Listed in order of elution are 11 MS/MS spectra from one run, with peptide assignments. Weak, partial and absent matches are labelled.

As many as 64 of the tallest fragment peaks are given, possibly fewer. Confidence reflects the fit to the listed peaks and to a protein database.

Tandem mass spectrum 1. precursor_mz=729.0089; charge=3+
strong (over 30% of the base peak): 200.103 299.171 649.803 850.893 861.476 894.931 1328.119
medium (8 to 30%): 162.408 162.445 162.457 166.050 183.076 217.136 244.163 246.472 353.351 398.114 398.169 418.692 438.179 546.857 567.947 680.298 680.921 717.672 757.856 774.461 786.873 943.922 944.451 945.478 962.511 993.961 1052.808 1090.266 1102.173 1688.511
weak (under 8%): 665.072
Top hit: AQVAQQS(ph)TEEATSSSSLRPK (toss-up); else AQVAQQST(ph)EEATSSSSLRPK (long shot); else AQVAQQSTEEAT(ph)SSSSLRPK (long shot)
The fragments leave the site open.
Neutral mass: 2184.005 Da
Ion assignments (top candidate): y2 (244.163), y7 (774.461), y8 (861.476), y9 (962.511), y17++ (943.922), b2 (200.103), b3 (299.171), y17-H3PO4++ (894.931), b2-NH3 (183.076)

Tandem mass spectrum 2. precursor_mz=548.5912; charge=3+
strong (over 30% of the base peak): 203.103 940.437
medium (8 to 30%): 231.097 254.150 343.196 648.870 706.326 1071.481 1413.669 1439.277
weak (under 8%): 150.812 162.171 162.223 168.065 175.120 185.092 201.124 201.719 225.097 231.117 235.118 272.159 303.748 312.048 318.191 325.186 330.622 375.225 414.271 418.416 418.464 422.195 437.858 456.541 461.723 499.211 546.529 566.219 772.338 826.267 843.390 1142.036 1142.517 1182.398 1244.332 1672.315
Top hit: TEGTLAMPHSEDLDK (near certain)
Molecular formula: C68H110N18O27S
Error: +0.6 ppm
Intensity explained: 68%
Cleavages seen: 7 of 14
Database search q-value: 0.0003
Neutral mass: 1642.752 Da
Stretches of unproven order: T1-E2, G3-L5, S10-D12, L13-K15
Ion assignments: y3 (375.225), y6 (706.326), y7 (843.390), y7++ (422.195), y8 (940.437), y9 (1071.481), y10 (1142.517), y13 (1413.669), b2 (231.097), a2 (203.103), int(HS) (225.097), int(PH) (235.118), int(GTL-H2O) (254.150), int(GTL) (272.159), int(GTLA) (343.196), int(PHSED) (566.219)

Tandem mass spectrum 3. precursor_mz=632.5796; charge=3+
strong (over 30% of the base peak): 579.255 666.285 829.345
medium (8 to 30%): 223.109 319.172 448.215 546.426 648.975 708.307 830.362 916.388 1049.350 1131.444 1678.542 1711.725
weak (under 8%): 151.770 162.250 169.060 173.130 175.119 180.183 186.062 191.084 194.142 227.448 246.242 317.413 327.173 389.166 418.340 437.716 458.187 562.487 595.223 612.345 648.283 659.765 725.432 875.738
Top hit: S(ph)RTTS(ph)LSSSYSMEGSR (long shot); else S(ph)RTT(ph)SLSSSYSMEGSR (long shot); else SRT(ph)TS(ph)LSSSYSMEGSR (long shot); else S(ph)RT(ph)TSLSSSYSMEGSR (long shot)
The fragments leave the site open.
Neutral mass: 1894.717 Da
Ion assignments (top candidate): y1 (175.119), y3 (319.172), y4 (448.215), y5 (579.255), y6 (666.285), y7 (829.345), y8 (916.388), y6-H2O (648.283), y15-NH3 (1711.725), b3-H3PO4 (327.173), b5-H3PO4 (595.223), b6-H3PO4 (708.307), b9-H2O (1049.350)

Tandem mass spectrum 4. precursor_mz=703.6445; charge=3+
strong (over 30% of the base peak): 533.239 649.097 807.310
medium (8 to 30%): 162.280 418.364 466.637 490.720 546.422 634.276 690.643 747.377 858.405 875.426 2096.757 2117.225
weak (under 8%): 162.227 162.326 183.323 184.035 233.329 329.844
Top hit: RPC(cam)DYDPC(cam)AVQLTPC(cam)EK (very likely)
Molecular formula: C87H137N25O30S3
Error: -0.4 ppm
Intensity explained: 54%
Cleavages seen: 5 of 16
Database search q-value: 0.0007
Neutral mass: 2107.912 Da
Stretches of unproven order: R1-D6, P7-V10, P14-K17
Ion assignments: y4 (533.239), y5 (634.276), y6 (747.377), y7 (875.426), b6 (807.310), y7-NH3 (858.405)

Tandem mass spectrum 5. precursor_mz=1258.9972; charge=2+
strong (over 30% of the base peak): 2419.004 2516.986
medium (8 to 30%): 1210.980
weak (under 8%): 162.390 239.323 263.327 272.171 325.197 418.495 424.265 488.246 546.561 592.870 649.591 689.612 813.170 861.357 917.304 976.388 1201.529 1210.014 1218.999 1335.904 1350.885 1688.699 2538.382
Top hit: RVS(ph)VC(cam)AEAFNPDDDEEDSEPR (very likely)
Molecular formula: C98H150N29O45PS
Error: -0.0 ppm
Intensity explained: 33%
Cleavages seen: 4 of 20
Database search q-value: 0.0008
Neutral mass: 2515.980 Da
Stretches of unproven order: R1-D13, E15-D17, S18-E19, P20-R21
Ion assignments: y2 (272.171), y4 (488.246), y7 (861.357), y8 (976.388), b3-H3PO4 (325.197), b4-H3PO4 (424.265), precursor-H3PO4++ (1210.014), precursor (2516.986)

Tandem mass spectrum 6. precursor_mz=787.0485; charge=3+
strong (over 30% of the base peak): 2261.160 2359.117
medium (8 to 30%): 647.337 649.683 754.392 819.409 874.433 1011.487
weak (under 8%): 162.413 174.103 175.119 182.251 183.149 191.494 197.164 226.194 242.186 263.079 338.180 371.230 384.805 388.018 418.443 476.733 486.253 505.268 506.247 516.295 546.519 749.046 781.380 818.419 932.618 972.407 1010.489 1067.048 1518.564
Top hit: KLEDVSIHSIQHSAS(ph)MPLMR (likely); else KLEDVSIHSIQHS(ph)ASMPLMR (long shot)
The fragments leave the site open.
Neutral mass: 2358.124 Da
Ion assignments (top candidate): y1 (175.119), y4 (516.295), y5 (647.337), y8 (972.407), b2 (242.186), b3 (371.230), b4 (486.253), b9++ (505.268), y8-H3PO4 (874.433), y9-H3PO4 (1011.487), y9-H3PO4++ (506.247), y18-H3PO4++ (1010.489), precursor-H3PO4+++ (754.392), precursor-NH3+++ (781.380), precursor (2359.117), int(SIH) (338.180)

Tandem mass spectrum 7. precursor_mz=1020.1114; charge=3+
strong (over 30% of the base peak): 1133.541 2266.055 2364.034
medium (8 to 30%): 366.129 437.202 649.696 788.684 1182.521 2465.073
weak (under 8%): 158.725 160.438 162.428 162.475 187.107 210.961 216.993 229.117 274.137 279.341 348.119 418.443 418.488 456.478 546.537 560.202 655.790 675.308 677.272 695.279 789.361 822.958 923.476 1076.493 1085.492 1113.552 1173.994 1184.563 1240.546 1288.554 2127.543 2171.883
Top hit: YSDVETPPSATGYSYAEDSDSGVRS(ph)PLK (toss-up); else YSDVETPPSATGYSYAEDSDS(ph)GVRSPLK (long shot)
The fragments leave the site open.
Neutral mass: 3057.312 Da
Ion assignments (top candidate): y8 (923.476), y11 (1240.546), y22 (2364.034), y22++ (1182.521), y23 (2465.073), b3 (366.129), b6 (695.279), y22-H3PO4 (2266.055), y22-H3PO4++ (1133.541), y22-NH3++ (1173.994), y24-H2O++ (1288.554), b3-H2O (348.119), b6-H2O (677.272), int(VE) (229.117)

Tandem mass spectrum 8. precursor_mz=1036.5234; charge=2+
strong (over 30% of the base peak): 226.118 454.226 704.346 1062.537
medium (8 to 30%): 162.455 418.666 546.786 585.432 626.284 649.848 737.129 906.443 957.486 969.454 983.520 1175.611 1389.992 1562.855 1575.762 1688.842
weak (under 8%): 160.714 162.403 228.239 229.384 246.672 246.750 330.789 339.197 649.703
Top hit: SAPQIDGDLIGVTTPEETTK (very likely)
Molecular formula: C88H146N22O35
Error: +0.1 ppm
Intensity explained: 63%
Cleavages seen: 7 of 19
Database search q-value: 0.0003
Neutral mass: 2071.032 Da
Stretches of unproven order: S1-A2, P3-Q4, D6-L9, G11-V12, P15-K20
Ion assignments: y6 (704.346), y8 (906.443), y10 (1062.537), y11 (1175.611), y15 (1575.762), y16 (1688.842), y18++ (957.486), int(PQ) (226.118), int(PQID) (454.226)

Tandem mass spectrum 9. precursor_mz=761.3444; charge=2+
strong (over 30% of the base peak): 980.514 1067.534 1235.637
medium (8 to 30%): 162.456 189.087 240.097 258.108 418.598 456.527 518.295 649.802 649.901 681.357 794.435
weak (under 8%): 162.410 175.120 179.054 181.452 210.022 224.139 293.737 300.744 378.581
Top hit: STS(ph)VSGEIYTLER (very likely)
Molecular formula: C61H101N16O27P
Error: -1.1 ppm
Intensity explained: 72%
Cleavages seen: 7 of 12
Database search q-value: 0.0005
Neutral mass: 1520.674 Da
Stretches of unproven order: S1-T2, S3-V4, G6-E7, T10-E12
Ion assignments: y1 (175.120), y4 (518.295), y5 (681.357), y6 (794.435), y8 (980.514), y9 (1067.534), b2 (189.087), y11-H3PO4 (1235.637), b3-H3PO4 (258.108)

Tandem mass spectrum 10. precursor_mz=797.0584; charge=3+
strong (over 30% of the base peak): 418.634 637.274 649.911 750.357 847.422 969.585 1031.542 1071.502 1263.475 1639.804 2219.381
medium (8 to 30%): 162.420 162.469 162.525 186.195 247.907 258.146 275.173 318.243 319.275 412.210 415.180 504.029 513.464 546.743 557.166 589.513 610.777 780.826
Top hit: (pyro)-QMVSAHLPLAWTHSSQLEDQK (very likely)
Molecular formula: C105H161N29O33S
Error: +0.1 ppm
Intensity explained: 36%
Cleavages seen: 6 of 20
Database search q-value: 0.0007
Neutral mass: 2388.153 Da
Stretches of unproven order: Q1-H6, L9-A10, W11-T12, H13-D19, Q20-K21
Ion assignments: y2 (275.173), y9 (1071.502), y14 (1639.804), b6 (637.274), b7 (750.357), b8 (847.422), b10 (1031.542), y2-NH3 (258.146)

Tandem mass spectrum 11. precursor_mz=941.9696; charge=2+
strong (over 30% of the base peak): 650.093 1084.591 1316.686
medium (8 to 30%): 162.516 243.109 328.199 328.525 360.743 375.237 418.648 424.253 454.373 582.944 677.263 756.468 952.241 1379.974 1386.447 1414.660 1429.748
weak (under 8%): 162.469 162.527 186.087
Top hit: GQGLLYS(ph)PELEQISLR (very likely)
Molecular formula: C80H132N21O29P
Error: +0.5 ppm
Intensity explained: 54%
Cleavages seen: 5 of 15
Neutral mass: 1881.925 Da
Stretches of unproven order: G1-Q2, Y6-S7, P8-I13, S14-R16
Ion assignments: y3 (375.237), y9 (1084.591), y11 (1414.660), b2 (186.087), b3 (243.109), y11-H3PO4 (1316.686), y12-H3PO4 (1429.748)

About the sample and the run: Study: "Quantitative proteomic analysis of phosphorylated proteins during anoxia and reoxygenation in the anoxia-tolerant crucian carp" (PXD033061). The sample comes from Carassius carassius. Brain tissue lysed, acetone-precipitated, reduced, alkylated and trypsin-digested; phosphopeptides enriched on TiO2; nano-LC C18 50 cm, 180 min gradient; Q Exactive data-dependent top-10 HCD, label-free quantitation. Recorded for this sample: material: brain; extract: phosphopeptides (TiO2 enrichment). Cleaved with trypsin. Instrument: Q Exactive.